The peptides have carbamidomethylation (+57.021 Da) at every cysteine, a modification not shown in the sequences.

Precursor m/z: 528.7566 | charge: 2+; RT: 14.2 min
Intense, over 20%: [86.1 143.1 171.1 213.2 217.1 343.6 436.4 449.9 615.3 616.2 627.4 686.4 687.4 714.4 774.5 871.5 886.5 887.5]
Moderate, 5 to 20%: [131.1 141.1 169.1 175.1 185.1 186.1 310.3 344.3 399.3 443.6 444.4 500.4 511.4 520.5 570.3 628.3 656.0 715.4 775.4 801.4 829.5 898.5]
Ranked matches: {"GLGDVSESHR": 0.99}
Calculated mass: 1055.4996 Da; Precursor error: -0.9 ppm; Intensity explained: 38%; Cleavages seen: 7 of 9; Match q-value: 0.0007; Source protein: Uncharacterized protein (TGME49_234250, S8ETW5); Residues: 1684-1693; Organism: Toxoplasma gondii; Neutral mass: 1055.499 Da
Fragment ions:
ion	m/z
a2	143.1
y5	615.3
y8	886.5
y6	714.4
y8 iso1	887.5
y5 iso1	616.2
b2	171.1
immonium L/I	86.1
y3	399.3
y1	175.1
y6 iso1	715.4
y9 2+	500.4
y7	829.5

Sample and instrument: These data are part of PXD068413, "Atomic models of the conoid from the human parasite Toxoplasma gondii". Biological source: Toxoplasma gondii. Digestion protease: trypsin. The peptides were measured on Orbitrap Eclipse. Fragments were measured at unit resolution, so match them within 0.5 m/z.